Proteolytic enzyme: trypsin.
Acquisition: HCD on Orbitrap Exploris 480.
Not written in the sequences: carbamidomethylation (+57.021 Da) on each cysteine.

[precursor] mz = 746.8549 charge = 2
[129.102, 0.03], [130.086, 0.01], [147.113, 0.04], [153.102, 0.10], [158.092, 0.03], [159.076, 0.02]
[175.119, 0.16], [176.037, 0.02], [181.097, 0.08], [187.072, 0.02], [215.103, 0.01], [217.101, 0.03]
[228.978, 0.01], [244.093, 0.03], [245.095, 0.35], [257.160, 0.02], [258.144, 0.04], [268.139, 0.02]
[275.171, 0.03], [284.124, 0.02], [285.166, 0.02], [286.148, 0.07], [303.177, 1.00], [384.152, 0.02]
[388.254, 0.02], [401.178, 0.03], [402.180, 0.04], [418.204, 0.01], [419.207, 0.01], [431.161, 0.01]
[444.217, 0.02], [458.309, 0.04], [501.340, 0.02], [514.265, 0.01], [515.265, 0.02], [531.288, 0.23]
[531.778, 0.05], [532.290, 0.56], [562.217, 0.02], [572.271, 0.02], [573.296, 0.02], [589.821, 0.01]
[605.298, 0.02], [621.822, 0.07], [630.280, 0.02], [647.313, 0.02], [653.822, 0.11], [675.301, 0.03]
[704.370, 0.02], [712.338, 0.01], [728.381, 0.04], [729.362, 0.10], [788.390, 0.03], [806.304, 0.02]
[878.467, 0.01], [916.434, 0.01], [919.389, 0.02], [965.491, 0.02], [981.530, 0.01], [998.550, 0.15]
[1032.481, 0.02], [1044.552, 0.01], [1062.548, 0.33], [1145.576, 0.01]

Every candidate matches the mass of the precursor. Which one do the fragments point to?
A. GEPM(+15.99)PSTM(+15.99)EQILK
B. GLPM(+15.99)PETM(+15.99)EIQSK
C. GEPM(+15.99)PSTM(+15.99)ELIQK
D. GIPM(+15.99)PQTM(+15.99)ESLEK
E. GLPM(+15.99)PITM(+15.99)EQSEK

C - GEPM(+15.99)PSTM(+15.99)ELIQK. b and y ion matches: 11 for A, 1 for B, 13 for C, 1 for D and 1 for E.

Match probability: 99%
Peak identities: [(1062.548, "y9"), (998.550, "y9-CH4SO"), (653.822, "y11^2"), (621.822, "y11-CH4SO^2"), (531.778, "y9^2"), (258.144, "y2-NH3"), (147.113, "y1"), (275.171, "y2"), (129.102, "y1-H2O"), (284.124, "b3"), (257.160, "y2-H2O"), (573.296, "y10-CH4SO^2"), (388.254, "y3"), (605.298, "y10^2"), (159.076, "a2"), (187.072, "b2"), (965.491, "y8"), (501.340, "y4"), (878.467, "y7"), (130.086, "y1-NH3"), (431.161, "b4")]